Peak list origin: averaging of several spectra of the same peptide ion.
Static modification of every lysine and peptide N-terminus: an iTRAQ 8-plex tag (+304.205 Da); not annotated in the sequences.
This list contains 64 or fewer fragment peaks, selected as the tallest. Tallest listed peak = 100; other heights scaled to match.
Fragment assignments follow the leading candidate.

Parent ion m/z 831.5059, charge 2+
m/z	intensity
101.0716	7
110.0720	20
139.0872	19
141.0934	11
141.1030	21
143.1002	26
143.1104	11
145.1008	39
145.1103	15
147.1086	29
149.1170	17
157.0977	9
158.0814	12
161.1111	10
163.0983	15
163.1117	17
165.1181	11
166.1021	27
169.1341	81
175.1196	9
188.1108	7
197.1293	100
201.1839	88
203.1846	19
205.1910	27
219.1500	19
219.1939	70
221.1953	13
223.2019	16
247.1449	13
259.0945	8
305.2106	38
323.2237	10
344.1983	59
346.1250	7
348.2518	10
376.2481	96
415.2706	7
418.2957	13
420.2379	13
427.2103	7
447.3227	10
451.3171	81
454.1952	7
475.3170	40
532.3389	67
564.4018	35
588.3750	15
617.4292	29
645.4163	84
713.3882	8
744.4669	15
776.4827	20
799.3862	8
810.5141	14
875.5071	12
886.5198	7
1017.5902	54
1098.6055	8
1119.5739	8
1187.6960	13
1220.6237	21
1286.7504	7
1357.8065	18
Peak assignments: {"451.32": "y1+ +K", "564.40": "y2+ +L", "776.48": "y4+ +PD", "1017.59": "y7+ +PGS", "1187.70": "y9+ +GL", "1286.75": "y10+ +V", "376.25": "b1+ +A", "475.32": "b2+ +V", "532.34": "b3+ +G", "645.42": "b4+ +L", "886.52": "b7+ +PGS", "1098.61": "b9+ +PD", "348.25": "a1+", "447.32": "a2+", "617.43": "a4+", "454.20": "PGSPD internal", "305.21": "whole tag"}
Proposed sequence: AVGLPGSPDLK
Probability: 99%
Other contenders: none in contention
Modified residues: only the fixed ones
Molecular formula: C61[13C]14H128N18[15N]2O21
Explained intensity: 37%
Protein: Asparagine synthetase B [glutamine-hydrolyzing] (asnB, P22106)
Protein positions: 272-282

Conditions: The sample material stems from Escherichia coli. Fragmentation type: HCD.